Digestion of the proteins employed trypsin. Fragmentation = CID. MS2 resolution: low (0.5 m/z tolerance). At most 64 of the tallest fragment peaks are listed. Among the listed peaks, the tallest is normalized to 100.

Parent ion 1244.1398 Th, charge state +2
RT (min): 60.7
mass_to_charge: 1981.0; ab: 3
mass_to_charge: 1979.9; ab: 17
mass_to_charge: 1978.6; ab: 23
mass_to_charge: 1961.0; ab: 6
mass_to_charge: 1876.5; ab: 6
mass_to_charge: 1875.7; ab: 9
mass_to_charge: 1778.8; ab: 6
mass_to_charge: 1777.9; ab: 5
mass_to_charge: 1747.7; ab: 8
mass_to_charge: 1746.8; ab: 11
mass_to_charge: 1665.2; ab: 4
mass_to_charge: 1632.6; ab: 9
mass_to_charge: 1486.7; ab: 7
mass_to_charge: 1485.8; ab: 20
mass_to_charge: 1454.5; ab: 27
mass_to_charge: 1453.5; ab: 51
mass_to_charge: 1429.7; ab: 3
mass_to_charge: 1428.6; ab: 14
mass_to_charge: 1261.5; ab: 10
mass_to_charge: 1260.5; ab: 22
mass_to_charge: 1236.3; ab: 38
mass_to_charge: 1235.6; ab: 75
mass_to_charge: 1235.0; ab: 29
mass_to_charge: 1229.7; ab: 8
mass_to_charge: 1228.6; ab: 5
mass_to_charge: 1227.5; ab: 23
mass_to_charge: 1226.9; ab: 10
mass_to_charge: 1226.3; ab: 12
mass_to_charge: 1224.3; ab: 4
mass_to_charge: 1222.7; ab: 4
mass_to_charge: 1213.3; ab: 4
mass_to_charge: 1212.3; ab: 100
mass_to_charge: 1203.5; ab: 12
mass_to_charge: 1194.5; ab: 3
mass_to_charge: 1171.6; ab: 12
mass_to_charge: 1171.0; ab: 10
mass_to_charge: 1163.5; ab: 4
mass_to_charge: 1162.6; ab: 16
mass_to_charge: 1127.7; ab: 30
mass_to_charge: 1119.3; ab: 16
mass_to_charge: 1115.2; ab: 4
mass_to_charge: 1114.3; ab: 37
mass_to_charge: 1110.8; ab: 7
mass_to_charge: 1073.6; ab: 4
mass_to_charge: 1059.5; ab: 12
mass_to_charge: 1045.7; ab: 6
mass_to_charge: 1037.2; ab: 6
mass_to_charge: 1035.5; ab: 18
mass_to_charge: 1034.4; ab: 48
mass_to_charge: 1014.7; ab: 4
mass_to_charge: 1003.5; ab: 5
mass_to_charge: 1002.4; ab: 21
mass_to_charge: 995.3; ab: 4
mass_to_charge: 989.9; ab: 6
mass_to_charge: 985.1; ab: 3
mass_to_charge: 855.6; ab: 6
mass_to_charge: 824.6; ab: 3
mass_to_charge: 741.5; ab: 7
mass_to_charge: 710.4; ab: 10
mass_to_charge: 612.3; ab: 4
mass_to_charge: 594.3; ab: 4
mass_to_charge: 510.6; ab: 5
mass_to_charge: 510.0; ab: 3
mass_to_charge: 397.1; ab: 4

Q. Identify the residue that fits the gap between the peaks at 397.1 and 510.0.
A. The interval measures 112.9 and matches leucine or isoleucine (L/I), residue mass 113.1.

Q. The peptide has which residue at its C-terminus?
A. Lysine [K].

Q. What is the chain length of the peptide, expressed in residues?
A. 22 residues long.

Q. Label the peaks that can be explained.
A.
m/z 397.1: y3
m/z 510.0: y4
m/z 710.4: y6
m/z 1034.4: y9
m/z 1260.5: y11
m/z 1428.6: y13
m/z 1485.8: y14
m/z 1632.6: y15
m/z 1746.8: y16
m/z 1875.7: y17
m/z 1045.7: y19 2+
m/z 1114.3: y20 2+
m/z 612.3: b5
m/z 741.5: b6
m/z 855.6: b7
m/z 1002.4: b8
m/z 1059.5: b9
m/z 1227.5: b11
m/z 1453.5: b13
m/z 1777.9: b16
m/z 1127.7: b20 2+
m/z 594.3: b5-H2O
m/z 1961.0: b18-NH3
m/z 1171.0: b21 2+ or y21 2+
m/z 1235.0: parent-H2O 2+
m/z 1003.5: b8 M+1
m/z 1035.5: y9 M+1
m/z 1228.6: b11 M+1
m/z 1261.5: y11 M+1
m/z 1429.7: y13 M+1
m/z 1454.5: b13 M+1
m/z 1486.7: y14 M+1
m/z 1747.7: y16 M+1
m/z 1778.8: b16 M+1
m/z 1876.5: y17 M+1

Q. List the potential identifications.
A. FLHTLENM[+15.9949]GPAPEPNLTVLYSK
ID confidence: 99%

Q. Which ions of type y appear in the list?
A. y3, y4, y6, y9, y11, y13, y14, y15, y16, y17, y19 and y20.

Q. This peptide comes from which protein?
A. Formate acetyltransferase (SAMN02745229_02783, A0A1M5ZWD1, Butyrivibrio fibrisolvens), residues 359 to 380.